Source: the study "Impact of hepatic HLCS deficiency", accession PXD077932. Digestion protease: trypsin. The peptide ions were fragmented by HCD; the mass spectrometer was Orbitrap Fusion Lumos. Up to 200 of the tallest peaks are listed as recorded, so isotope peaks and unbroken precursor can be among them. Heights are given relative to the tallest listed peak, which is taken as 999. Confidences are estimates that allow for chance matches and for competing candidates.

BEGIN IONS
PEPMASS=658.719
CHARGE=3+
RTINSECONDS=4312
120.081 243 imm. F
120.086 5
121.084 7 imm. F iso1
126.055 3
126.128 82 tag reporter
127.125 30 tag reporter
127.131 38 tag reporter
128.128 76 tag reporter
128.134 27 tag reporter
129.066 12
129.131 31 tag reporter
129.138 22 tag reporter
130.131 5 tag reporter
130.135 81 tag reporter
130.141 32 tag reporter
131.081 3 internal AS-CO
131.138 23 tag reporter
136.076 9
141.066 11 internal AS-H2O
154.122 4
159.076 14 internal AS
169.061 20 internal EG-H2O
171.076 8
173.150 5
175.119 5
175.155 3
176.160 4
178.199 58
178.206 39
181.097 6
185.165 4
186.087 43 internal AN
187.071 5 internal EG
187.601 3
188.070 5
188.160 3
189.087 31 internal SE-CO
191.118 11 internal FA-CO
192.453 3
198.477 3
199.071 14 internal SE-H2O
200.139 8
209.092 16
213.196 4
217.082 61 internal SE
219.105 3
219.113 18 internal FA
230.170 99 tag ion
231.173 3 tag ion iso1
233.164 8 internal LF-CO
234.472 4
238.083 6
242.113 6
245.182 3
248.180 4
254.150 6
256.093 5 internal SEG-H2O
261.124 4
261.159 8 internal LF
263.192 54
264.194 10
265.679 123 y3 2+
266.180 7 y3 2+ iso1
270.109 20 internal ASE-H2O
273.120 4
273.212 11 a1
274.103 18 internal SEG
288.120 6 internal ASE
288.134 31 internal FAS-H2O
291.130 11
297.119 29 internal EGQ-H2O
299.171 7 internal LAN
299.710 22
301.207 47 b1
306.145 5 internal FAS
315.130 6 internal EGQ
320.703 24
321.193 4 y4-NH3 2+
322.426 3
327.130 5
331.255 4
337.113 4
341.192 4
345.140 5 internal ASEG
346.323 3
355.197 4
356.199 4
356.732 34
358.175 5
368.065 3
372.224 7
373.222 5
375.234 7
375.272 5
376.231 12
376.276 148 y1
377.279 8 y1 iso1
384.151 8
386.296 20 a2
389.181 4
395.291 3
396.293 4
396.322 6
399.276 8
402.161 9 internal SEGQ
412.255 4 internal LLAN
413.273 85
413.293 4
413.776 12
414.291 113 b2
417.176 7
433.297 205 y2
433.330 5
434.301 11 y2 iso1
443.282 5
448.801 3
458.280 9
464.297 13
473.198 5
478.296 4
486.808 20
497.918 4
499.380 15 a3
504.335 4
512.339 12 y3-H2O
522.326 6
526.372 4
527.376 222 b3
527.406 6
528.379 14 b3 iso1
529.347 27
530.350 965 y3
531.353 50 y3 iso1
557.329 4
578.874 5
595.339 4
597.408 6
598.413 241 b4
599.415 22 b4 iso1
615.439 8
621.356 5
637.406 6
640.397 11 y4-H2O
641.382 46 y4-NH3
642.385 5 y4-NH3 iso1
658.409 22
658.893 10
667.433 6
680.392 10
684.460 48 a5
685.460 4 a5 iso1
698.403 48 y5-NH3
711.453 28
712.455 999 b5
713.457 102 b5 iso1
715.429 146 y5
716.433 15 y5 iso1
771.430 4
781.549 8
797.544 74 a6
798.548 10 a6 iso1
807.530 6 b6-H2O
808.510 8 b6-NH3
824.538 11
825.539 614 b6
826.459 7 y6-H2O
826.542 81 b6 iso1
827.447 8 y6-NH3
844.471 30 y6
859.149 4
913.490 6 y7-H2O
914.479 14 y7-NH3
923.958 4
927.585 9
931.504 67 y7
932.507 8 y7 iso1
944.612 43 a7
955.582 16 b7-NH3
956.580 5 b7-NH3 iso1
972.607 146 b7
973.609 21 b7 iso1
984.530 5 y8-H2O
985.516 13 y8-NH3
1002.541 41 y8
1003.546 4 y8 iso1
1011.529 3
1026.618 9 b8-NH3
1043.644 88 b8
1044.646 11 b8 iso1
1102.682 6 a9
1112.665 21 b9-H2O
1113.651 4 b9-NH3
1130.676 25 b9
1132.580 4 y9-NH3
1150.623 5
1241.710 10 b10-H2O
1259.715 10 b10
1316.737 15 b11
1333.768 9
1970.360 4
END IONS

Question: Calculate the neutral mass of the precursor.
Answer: Computed: 1973.135 Da. Method: (m/z − 1.00728) × 3.

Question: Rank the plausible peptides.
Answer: [TMT6plex]-ALLANLFASEGQPGK[TMT6plex]
Conf.: 99%